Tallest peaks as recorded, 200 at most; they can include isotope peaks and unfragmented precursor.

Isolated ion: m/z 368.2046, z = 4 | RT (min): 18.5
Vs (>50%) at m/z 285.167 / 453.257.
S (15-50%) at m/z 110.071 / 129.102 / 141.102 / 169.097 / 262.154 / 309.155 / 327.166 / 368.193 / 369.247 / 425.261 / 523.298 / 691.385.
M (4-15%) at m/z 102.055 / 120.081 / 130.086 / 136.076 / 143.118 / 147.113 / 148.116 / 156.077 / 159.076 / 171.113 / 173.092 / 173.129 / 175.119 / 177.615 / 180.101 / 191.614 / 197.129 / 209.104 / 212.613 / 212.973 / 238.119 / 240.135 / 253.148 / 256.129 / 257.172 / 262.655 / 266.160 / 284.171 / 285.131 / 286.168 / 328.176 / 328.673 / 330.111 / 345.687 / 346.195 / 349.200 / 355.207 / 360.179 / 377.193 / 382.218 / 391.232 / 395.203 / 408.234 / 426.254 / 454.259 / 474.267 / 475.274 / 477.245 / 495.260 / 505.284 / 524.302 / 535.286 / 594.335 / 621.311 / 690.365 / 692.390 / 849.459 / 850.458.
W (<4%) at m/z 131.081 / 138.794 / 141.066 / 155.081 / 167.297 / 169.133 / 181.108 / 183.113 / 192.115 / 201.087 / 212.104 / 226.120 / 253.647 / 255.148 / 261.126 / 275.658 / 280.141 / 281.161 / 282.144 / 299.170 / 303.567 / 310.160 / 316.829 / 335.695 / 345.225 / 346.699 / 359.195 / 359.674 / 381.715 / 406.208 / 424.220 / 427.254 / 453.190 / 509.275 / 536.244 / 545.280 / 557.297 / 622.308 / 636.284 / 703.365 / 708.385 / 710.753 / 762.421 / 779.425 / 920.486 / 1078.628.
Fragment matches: y1 147.113, y2 284.171, y3 355.207, y4 426.254, y5 523.298, y5²⁺ 262.154, y6 594.335, y7 691.385, y7²⁺ 346.195, y8 762.421, y8²⁺ 381.715, y9 849.459, y10 920.486, y11²⁺ 509.275, b3 285.167, b4 382.218, b4²⁺ 191.614, b5 453.257, b6²⁺ 275.658, b8 708.385, b9 779.425, y1-H2O 129.102, y1-NH3 130.086, y2-H2O 266.160, y4-H2O 408.234, b8-H2O 690.365, b8-H2O²⁺ 345.687, a3 257.172, a5 425.261, internal AS-CO 131.081, internal AS-H2O 141.066, internal AP-CO 141.102, internal AS 159.076, internal AP 169.097, internal AH-CO 181.108, internal AH 209.104, internal GAP 226.120, internal PAS-H2O 238.119, internal APA 240.135, internal PAS 256.129, internal AAH 280.141, internal APAS 327.166, internal PAAH 377.193, internal PAPAS 424.220, internal PAPAAH 545.280, immonium H 110.071, y1 13C 148.116, b4²⁺ 13C 192.115, y5²⁺ 13C 262.655, b3 13C 286.168, y7²⁺ 13C 346.699, y4 13C 427.254, b5 13C 454.259, y5 13C 524.302, y7 13C 692.390, y9 13C 850.458
Putative peptide: RGAPAPASAPAPAAHK (very strong)
PTMs: none | Measured neutral mass: 1468.789 Da

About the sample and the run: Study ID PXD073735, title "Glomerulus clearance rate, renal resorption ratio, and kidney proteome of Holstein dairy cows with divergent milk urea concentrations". Organism of origin: Bos taurus. Conditions of this sample: strain: German Holstein; material: kidney cortex and medulla; medium: total mixed ration, 15% crude protein. Digestion enzyme: trypsin. The measurements were made on Q Exactive HF.